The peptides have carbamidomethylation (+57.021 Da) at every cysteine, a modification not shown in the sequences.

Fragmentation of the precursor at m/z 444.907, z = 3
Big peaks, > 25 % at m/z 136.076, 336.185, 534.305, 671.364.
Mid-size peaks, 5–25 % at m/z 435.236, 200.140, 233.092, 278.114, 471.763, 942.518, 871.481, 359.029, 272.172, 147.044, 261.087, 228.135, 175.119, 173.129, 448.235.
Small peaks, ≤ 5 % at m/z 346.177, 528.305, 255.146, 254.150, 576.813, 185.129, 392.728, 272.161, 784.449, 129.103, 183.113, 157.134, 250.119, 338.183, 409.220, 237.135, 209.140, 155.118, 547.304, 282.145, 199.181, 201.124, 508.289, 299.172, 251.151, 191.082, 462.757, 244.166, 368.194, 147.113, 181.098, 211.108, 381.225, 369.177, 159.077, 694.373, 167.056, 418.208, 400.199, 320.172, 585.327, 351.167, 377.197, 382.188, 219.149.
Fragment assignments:
- imm. Y, 136.08
- y5 2+, 336.19
- y4, 534.31
- y5, 671.36
- y3, 435.24
- internal-NI-CO, 200.14
- b2, 278.11
- y8 2+, 471.76
- y8, 942.52
- y7, 871.48
- y2, 272.17
- b2-NH3, 261.09
- internal-NI, 228.14
- y1, 175.12
- internal-SI-CO, 173.13
- y9 2+, 528.31
- y2-NH3, 255.15
- internal-IAS-H2O, 254.15
- y10-NH3 2+, 576.81
- internal-IA, 185.13
- y6 2+, 392.73
- internal-IAS, 272.16
- y6, 784.45
- internal-SI-H2O, 183.11
- internal-IA-CO, 157.13
- a2, 250.12
- internal-SIH, 338.18
- internal-ASIH, 409.22
- internal-HV, 237.14
- internal-HV-CO, 209.14
- internal-SI, 201.12
- internal-NIA, 299.17
- internal-IH, 251.15
- y8-H2O 2+, 462.76
- internal-AS, 159.08
- y3-NH3, 418.21
- internal-HVY, 400.20
- internal-SIH-H2O, 320.17
- y10 2+, 585.33
Best match: YNIASIHVYPR
Probability correct: 0.99
PTMs: none; Calculated monoisotopic mass: 1331.6986 Da; Bond coverage: 10 of 10; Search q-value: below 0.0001; Observed mass: 1331.699 Da; Order not fixed by the main ion series: none

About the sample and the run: The study's record names Sulfurospirillum multivorans and Sulfurospirillum cavolei NBRC 109482. Proteins were digested with trypsin. Fragmentation was carried out by HCD, with Orbitrap Fusion as the instrument.